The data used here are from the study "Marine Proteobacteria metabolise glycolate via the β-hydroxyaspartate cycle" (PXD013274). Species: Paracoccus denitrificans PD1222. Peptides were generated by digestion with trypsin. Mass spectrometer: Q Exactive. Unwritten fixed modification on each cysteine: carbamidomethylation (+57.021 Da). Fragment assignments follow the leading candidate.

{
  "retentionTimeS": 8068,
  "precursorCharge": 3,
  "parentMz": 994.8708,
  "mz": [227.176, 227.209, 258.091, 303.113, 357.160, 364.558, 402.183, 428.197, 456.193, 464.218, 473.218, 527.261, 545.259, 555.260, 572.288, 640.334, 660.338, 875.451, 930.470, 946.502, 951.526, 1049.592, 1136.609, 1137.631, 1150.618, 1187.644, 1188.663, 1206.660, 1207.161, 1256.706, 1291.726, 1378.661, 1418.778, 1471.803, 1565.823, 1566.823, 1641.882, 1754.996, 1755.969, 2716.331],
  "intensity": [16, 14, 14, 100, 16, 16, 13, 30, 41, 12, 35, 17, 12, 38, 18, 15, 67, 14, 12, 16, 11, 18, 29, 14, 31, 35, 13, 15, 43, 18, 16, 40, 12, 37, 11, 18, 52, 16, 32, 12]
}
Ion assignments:
m/z 464.218: y4
m/z 660.338: y6 +PV
m/z 875.451: y8 +SK
m/z 946.502: y9 +A
m/z 1187.644: y12 +GAL
m/z 1471.803: y15 +GNL
m/z 1641.882: y17 +GL
m/z 1754.996: y18 +L
m/z 303.113: b3 +GNM
m/z 402.183: b4 +V
m/z 473.218: b5 +A
m/z 572.288: b6 +V
m/z 1418.778: b30(2+)
m/z 456.193: b5-NH3
m/z 555.260: b6-NH3
m/z 227.176: int IL
Top hit: GNMVAVISNGTAILGLGNLGALASKPVMEGK (0.90)
Modified residues: none
Formula: C129H224N36O40S2
Precursor mass error: -4.6 ppm
Share of listed intensity explained: 53%
Cleavages seen: 13 of 30
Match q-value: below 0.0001
Protein match: Malate dehydrogenase (Oxaloacetate-decarboxylating) (NADP(+)), Phosphate acetyltransferase (Pden_0848, A1B0B6)
Protein positions: 72-102
Protein's organism: Paracoccus denitrificans
Observed mass: 2981.591 Da
Residues the ladder does not order: G1-M3, I7-I13, G15-L16, G17-L19, G20-L22, S24-K25, P26-V27, M28-G30